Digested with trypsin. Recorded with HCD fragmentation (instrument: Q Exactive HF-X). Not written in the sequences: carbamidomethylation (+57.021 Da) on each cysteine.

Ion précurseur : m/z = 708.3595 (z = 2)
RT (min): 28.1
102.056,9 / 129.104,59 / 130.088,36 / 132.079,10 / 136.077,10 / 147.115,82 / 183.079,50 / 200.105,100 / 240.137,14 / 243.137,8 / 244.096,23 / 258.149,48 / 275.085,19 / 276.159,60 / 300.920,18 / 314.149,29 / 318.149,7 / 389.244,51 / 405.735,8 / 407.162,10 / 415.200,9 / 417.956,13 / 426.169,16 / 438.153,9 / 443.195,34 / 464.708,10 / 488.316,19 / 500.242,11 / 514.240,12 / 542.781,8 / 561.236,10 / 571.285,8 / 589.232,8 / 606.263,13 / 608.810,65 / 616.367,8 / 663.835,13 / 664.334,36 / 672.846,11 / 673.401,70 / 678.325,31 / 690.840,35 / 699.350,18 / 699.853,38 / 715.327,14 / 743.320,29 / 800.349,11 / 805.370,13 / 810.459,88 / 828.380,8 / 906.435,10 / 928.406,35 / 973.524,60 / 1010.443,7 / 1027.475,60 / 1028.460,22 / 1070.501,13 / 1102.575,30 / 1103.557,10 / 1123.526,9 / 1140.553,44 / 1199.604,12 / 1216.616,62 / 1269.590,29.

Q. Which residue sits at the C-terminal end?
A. Lysine, symbol K.

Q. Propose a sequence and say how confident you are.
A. AQNEYHGQVLEK
Probability correct: 0.99

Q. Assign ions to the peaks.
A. 147.115 [y1], 276.159 [y2], 389.244 [y3], 488.316 [y4], 616.367 [y5], 673.401 [y6], 810.459 [y7], 405.735 [y7²⁺], 973.524 [y8], 1102.575 [y9], 1216.616 [y10], 608.810 [y10²⁺], 672.846 [y11²⁺], 200.105 [b2], 314.149 [b3], 443.195 [b4], 606.263 [b5], 743.320 [b6], 800.349 [b7], 928.406 [b8], 464.708 [b8²⁺], 1027.475 [b9], 514.240 [b9²⁺], 1140.553 [b10], 1269.590 [b11], 129.104 [y1-H2O], 130.088 [y1-NH3], 258.149 [y2-H2O], 542.781 [y9-H2O²⁺], 663.835 [y11-H2O²⁺], 664.334 [y11-NH3²⁺], 183.079 [b2-NH3], 426.169 [b4-NH3], 589.232 [b5-NH3], 1010.443 [b9-NH3], 1123.526 [b10-NH3], 415.200 [a4], 715.327 [a6], 699.350 [precursor-H2O²⁺], 699.853 [precursor-NH3²⁺], 243.137 [internal LE], 244.096 [internal NE], 407.162 [internal NEY], 102.056 [immonium E], 136.077 [immonium Y]

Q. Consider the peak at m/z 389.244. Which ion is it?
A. It is y3 at m/z 389.244: the last 3 residues (LEK), charge 1+.

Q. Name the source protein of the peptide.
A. TrkA family potassium uptake protein (RAK27_16575, A0AAW9K6M1, Carnobacterium maltaromaticum), residues 100 to 111.

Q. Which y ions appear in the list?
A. y1, y2, y3, y4, y5, y6, y7, y8, y9, y10 and y11.

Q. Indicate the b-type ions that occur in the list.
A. b2, b3, b4, b5, b6, b7, b8, b9, b10 and b11.